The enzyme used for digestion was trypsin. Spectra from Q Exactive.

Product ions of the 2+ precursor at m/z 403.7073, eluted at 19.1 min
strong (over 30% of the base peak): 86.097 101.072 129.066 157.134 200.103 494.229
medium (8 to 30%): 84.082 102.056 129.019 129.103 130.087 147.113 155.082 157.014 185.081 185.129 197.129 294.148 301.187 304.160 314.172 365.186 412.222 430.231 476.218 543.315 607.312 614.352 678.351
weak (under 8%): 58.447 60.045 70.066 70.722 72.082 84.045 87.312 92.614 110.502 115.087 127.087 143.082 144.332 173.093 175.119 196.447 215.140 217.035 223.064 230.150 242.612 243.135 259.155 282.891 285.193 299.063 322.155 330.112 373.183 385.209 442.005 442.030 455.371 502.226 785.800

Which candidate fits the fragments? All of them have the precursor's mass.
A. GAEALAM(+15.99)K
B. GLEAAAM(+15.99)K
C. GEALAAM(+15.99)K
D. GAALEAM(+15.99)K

Candidate D.

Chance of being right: 0.99
Labelled peaks:
84.045,immonium E-H2O
84.082,immonium K-NH3
86.097,immonium L/I
101.072,a2
102.056,immonium E
115.087,AA-CO internal
129.066,b2
129.103,y1-H2O
130.087,y1-NH3
143.082,AA internal
147.113,y1
157.134,AL-CO internal
185.129,AL internal
200.103,b3
215.140,LE-CO internal
230.150,y2-CH4SO
243.135,LE internal
294.148,y2
301.187,y3-CH4SO
304.160,y5^2
314.172,ALE internal
365.186,y3
385.209,AALE internal
430.231,y4-CH4SO
476.218,y4-H2O
494.229,y4
543.315,y5-CH4SO
607.312,y5
614.352,y6-CH4SO
678.351,y6